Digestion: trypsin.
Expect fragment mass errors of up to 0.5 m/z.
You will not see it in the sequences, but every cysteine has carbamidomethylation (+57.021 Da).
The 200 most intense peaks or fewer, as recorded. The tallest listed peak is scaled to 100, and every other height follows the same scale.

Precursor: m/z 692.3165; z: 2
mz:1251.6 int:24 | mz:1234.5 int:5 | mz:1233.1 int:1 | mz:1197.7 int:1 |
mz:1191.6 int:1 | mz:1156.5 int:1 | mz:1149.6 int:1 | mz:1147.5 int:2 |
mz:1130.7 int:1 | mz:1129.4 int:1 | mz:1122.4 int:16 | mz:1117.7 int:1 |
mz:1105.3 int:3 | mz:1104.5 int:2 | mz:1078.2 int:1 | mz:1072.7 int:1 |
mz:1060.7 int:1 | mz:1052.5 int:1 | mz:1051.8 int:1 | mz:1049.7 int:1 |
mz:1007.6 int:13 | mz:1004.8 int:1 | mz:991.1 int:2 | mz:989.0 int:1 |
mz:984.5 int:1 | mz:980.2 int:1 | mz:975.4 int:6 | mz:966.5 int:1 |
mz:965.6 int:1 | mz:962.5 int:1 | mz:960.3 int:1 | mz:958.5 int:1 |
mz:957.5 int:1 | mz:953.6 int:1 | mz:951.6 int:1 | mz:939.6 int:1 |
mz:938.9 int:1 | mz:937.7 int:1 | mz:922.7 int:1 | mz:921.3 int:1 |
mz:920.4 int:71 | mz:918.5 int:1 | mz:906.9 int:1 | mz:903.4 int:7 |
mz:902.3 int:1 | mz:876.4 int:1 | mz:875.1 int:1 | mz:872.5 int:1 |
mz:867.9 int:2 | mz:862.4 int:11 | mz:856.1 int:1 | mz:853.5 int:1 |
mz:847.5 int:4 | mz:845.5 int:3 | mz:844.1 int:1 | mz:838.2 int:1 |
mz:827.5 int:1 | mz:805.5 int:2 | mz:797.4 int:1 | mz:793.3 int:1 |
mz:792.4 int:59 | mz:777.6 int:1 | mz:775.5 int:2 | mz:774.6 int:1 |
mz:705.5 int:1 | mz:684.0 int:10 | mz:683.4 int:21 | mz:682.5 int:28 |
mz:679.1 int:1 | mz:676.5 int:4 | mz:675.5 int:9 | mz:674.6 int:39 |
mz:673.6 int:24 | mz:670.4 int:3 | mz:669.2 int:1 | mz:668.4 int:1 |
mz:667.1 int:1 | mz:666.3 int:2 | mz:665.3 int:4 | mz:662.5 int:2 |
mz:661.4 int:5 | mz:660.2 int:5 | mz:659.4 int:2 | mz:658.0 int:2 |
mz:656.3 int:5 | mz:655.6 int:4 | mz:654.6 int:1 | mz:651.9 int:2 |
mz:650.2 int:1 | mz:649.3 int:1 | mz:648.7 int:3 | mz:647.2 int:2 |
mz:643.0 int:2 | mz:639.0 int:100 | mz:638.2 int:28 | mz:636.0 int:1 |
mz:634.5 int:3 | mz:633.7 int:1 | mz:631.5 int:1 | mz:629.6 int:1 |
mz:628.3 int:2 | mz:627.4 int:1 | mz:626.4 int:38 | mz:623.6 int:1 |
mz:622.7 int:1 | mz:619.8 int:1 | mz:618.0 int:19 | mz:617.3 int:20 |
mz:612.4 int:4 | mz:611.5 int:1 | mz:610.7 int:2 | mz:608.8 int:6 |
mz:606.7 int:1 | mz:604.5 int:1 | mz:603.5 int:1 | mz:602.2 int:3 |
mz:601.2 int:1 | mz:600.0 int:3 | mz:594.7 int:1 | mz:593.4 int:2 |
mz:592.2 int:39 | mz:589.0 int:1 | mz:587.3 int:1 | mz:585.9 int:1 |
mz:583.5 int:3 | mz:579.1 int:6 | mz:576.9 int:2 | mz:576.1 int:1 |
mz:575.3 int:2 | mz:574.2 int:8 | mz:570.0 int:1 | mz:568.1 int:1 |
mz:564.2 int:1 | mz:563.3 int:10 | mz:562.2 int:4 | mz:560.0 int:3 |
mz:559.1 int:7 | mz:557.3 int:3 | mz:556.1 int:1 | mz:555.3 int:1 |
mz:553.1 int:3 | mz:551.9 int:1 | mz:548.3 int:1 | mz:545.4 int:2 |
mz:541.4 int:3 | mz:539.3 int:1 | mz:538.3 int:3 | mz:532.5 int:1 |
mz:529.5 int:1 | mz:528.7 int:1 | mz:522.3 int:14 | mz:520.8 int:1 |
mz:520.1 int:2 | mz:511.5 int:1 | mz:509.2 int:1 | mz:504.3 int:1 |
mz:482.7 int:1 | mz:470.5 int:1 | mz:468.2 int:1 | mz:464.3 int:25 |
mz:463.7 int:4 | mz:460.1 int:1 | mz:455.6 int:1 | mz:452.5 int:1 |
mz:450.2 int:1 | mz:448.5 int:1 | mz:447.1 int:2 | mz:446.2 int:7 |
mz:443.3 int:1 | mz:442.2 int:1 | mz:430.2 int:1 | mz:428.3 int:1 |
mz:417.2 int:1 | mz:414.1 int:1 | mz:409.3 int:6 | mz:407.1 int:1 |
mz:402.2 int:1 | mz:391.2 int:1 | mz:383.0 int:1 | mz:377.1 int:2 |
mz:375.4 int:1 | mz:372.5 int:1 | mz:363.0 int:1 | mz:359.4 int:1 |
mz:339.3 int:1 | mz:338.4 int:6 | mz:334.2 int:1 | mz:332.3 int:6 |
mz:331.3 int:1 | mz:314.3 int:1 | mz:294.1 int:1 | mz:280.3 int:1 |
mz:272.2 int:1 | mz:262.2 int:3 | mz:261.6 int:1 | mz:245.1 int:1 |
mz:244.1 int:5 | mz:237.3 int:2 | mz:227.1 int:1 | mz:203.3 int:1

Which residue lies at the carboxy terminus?
N = asparagine.

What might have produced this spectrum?
HVGDLGNVQSDEN - 99%

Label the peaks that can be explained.
262.2 = y2, 464.3 = y4, 592.2 = y5, 805.5 = y7, 862.4 = y8, 975.4 = y9, 409.3 = b4, 522.3 = b5, 792.4 = b8, 920.4 = b9, 1007.6 = b10, 1122.4 = b11, 1251.6 = b12, 626.4 = b12²⁺, 244.1 = y2-H2O, 446.2 = y4-H2O, 574.2 = y5-H2O, 903.4 = b9-NH3, 1234.5 = b12-NH3, 617.3 = b12-H2O²⁺, 665.3 = a7, 447.1 = y4-H2O M+1, 593.4 = y5 M+1, 793.3 = b8 M+1, 921.3 = b9 M+1

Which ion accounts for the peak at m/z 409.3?
Identity of m/z 409.3: b4 - the first 4 residues (HVGD), charge 1+.

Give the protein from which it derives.
Superoxide dismutase [Cu-Zn] (M408DRAFT_15679, A0A0C3BF15), residues 89 to 101.

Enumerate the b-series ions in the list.
b4, b5, b8, b9, b10, b11 and b12.

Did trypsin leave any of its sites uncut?
No.